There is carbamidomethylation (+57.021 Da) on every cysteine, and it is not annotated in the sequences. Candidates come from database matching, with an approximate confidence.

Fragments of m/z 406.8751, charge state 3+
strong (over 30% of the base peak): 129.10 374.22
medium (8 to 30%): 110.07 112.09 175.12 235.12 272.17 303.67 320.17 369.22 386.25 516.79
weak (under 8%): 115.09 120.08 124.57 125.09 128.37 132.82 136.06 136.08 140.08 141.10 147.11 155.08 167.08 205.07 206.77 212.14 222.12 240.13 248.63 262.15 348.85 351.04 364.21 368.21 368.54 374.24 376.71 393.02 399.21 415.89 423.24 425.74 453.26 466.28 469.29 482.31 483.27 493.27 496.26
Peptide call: not identified
Measured neutral mass: 1217.603 Da

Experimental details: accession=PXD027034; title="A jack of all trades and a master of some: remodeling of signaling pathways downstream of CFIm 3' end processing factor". The specimen is from Homo sapiens. Sample conditions: material: cultured cells (cell line). Instrument = Q Exactive HF.